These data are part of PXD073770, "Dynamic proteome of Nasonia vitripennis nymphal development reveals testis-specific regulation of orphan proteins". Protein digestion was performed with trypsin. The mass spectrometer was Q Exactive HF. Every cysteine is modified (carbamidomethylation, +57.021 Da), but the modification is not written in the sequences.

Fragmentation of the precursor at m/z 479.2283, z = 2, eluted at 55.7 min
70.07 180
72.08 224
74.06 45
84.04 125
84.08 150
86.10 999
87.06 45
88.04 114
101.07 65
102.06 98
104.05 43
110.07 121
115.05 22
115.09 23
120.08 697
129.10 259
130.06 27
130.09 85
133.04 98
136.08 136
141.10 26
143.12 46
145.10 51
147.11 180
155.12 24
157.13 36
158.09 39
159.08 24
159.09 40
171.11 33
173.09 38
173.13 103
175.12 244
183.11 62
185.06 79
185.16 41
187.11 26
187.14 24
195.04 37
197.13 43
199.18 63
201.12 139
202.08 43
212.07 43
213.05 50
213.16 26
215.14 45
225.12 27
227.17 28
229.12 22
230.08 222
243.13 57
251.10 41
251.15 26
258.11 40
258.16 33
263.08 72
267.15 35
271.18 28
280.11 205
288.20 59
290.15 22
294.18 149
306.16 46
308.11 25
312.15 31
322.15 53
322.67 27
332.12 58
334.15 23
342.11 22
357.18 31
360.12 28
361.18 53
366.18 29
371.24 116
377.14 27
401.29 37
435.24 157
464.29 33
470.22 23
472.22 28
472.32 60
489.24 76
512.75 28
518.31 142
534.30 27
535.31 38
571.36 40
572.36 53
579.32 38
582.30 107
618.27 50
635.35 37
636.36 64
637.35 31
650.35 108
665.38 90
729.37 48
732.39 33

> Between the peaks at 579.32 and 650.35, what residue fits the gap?
Spacing 71.03 -> alanine (A), residue mass 71.04.

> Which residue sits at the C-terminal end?
That is lysine (K).

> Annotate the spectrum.
immonium V = 72.08 | immonium K-NH3 = 84.08 | immonium D = 88.04 | immonium F = 120.08 | y1-H2O = 129.10 | y1-NH3 = 130.09 | a1 = 133.04 | y1 = 147.11 | int ADA = 258.11 | a2 = 280.11 | y2 = 294.18 | b2 = 308.11 | int ADAV = 357.18 | y4 = 464.29 | prec-H2O²⁺ = 470.22 | y5 = 579.32 | y6 = 650.35

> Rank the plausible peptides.
- CFADAVFK | 99%
Looks chimeric with: DNFFIM(+15.99)R [z=2] - y1 = 175.12 | b2 = 230.08 | y2 = 322.15 | b3 = 377.14 | y3 = 435.24 | y4 = 582.30 | y5 = 729.37